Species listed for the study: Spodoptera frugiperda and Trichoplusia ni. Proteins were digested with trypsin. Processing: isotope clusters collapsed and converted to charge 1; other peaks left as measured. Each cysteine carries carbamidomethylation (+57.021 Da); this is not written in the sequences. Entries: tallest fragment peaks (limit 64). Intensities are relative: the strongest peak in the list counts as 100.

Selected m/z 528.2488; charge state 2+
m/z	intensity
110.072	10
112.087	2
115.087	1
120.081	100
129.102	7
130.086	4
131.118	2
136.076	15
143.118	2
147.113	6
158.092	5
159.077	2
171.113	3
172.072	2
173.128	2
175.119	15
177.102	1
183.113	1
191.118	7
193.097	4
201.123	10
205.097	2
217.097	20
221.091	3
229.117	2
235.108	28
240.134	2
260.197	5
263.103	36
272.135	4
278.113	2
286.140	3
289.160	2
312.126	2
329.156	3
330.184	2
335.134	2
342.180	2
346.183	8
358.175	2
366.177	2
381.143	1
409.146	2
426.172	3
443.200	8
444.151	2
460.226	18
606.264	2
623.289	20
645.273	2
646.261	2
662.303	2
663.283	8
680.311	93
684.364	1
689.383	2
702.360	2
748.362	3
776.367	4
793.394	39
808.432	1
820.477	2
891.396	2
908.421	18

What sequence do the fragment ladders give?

Precursor neutral mass is 1054.483 Da (m/z 528.2488, charge state 2+).

For the y series, read from the C-terminus and start from water plus a proton (19.018):
y1 175.119: +156.101 = R
y2 289.160: +114.041 = N
y3 346.183: +57.023 = G
y4 460.226: +114.043 = N
y5 623.289: +163.063 = Y
y6 680.311: +57.022 = G
y7 793.394: +113.083 = L/I
y8 908.421: +115.027 = D
MH+ minus the last y ion: 147.07 = F

The assignment is FDIGYNGNR, and calculation gives its mass as 1054.483 Da. The steps do not tell L from I, so the letters chosen there are not shown by the ladders.

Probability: 99%
Peak identities: 120.081 [imm. F] | 680.311 [y6] | 793.394 [y7] | 263.103 [b2] | 235.108 [a2] | 623.289 [y5] | 908.421 [y8] | 460.226 [y4] | 175.119 [y1] | 136.076 [imm. Y] | 201.123 [internal-DI-28] | 346.183 [y3] | 663.283 [y6-17] | 443.200 [y4-17] | 158.092 [y1-17] | 193.097 [internal-GY-28] | 272.135 [y2-17] | 776.367 [y7-17] | 171.113 [internal-IG] | 329.156 [y3-17] | 221.091 [internal-GY] | 286.140 [internal-DIG] | 606.264 [y5-17] | 112.087 [imm. R-17] | 229.117 [internal-DI] | 891.396 [y8-17] | 172.072 [internal-NG] | 289.160 [y2] | 358.175 [b3-18] | 278.113 [internal-YN] | 143.118 [internal-IG-28] | 335.134 [internal-GYN]